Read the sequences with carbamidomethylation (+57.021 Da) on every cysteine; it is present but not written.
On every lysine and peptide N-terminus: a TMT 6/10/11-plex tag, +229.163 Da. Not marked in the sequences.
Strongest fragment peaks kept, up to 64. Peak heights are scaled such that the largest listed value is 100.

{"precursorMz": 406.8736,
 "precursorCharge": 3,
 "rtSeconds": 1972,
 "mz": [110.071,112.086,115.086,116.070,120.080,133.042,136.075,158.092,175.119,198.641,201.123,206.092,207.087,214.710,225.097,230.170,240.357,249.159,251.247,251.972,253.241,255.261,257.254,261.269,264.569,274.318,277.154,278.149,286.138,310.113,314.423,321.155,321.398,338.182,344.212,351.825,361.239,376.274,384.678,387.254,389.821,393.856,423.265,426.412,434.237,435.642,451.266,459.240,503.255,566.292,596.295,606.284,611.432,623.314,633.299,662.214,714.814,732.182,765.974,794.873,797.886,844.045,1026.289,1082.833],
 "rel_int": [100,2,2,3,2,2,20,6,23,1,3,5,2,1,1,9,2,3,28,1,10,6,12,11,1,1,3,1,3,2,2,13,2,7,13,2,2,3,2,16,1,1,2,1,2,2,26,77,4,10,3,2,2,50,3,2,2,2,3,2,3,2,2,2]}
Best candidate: NDHGDLYR [99%]
Theoretical neutral mass: 1217.5992 Da
Precursor mass error: -0.2 ppm
Matched intensity: 70%
Bond coverage: 7 of 7
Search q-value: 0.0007
Protein match: Uncharacterized protein (MGAL_10B025309, A0A8B6GM70)
Observed mass: 1217.599 Da
Order not fixed by the main ion series: none
Ions assigned: 110.071 (imm(H)), 112.086 (imm(R-NH3)), 136.075 (imm(Y)), 158.092 (y1-NH3), 175.119 (y1), 230.170 (whole tag), 249.159 (internal LY-CO), 277.154 (internal LY), 286.138 (internal GDL), 310.113 (internal DHG), 321.155 (y2-NH3), 338.182 (y2), 344.212 (b1), 384.678 (b5++), 434.237 (y3-NH3), 451.266 (y3), 459.240 (b2), 566.292 (y4), 596.295 (b3), 606.284 (y5-NH3), 623.314 (y5)

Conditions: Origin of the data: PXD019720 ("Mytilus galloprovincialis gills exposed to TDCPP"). The sample analysed here came from Mytilus galloprovincialis. Experimental condition: run type: fraction series; material: gills; mixed conditions: control, solvent control (acetone) and TDCPP 10 µg/L at 7 and 28 days; extract: high pH reversed-phase peptide fraction; fraction: fraction 1. The peptides result from digestion with trypsin. Acquired on LTQ Orbitrap Elite.